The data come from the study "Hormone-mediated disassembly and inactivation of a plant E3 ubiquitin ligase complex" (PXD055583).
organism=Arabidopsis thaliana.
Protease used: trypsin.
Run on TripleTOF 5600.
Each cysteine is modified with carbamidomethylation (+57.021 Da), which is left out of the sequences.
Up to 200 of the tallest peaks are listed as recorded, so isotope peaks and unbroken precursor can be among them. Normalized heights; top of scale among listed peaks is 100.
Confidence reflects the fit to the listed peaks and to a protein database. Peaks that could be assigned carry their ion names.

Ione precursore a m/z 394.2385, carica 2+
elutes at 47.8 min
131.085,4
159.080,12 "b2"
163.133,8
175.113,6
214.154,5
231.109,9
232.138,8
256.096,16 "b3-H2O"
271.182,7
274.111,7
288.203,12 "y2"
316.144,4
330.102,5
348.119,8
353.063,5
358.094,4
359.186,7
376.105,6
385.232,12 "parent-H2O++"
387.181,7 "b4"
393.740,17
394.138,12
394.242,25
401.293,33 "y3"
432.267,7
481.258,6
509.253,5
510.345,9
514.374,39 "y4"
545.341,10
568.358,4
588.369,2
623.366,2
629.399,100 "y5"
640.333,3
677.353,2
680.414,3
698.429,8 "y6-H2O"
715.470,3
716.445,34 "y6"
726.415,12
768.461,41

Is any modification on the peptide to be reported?
None to report.

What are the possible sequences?
ASDLLIR (95%)

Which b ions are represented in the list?
b2 and b4.

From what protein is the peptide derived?
Pentatricopeptide repeat-containing protein At3g54980, mitochondrial (At3g54980, Q9SV46), residues 126 to 132 (not unique: other genes encoding it, 6).

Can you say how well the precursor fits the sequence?
Expected m/z 394.2373; deviation +3.2 ppm.